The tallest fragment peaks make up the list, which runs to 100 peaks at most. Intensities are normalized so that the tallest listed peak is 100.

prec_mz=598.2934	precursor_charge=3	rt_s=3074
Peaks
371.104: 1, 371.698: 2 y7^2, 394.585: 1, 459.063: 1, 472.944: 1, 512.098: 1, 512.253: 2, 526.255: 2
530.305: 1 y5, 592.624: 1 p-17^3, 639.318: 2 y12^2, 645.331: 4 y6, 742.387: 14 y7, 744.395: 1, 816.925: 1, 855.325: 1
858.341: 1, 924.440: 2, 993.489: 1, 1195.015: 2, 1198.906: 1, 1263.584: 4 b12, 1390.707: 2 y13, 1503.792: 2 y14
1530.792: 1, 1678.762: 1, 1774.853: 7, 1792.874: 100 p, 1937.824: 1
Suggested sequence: SSDLLADVLVPDGANLR and a calcium ion in place of two protons (+37.947 Da), position not fixed by the fragments
Estimated confidence: 40%
Close rivals: other (60%)

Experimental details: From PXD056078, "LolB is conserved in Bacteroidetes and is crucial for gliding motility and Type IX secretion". Sample organism: Flavobacterium johnsoniae. Proteins were digested with trypsin. Acquisition was done on timsTOF Pro.